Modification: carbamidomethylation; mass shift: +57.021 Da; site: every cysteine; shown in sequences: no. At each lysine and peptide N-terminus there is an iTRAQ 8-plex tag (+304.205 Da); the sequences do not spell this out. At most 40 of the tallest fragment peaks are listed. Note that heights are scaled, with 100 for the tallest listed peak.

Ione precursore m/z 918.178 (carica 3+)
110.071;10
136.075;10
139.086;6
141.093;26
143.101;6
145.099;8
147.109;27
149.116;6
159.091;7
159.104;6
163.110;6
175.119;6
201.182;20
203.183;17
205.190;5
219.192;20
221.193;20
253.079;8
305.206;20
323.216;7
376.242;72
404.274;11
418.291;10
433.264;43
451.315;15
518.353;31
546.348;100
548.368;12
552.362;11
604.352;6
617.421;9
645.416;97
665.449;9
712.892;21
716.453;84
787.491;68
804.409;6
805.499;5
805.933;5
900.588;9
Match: KEENLSDWYSQVITK
Match probability: 0.90
Monoisotopic mass: 2751.5211 Da | Cleavages seen: 5 of 14 | From protein: Putative glutamyl-tRNA synthetase, cytoplasmic (C7M84_020511, A0A3R7P5C3) | Location: 1102-1116 | Precursor neutral mass: 2751.512 Da
Ions assigned: 136.075 imm. Y | 159.091 imm. W | 451.315 y(1) | 552.362 y(2) | 665.449 y(3) | 712.892 b(7)++ | 805.933 b(8)++

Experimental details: Organism of origin: Penaeus vannamei. Recorded for this sample: material: hepatopancreas; treatment: white spot syndrome virus infection; time: 12 h post infection. The peptides come from proteins digested with trypsin. Acquisition instrument: Q Exactive HF.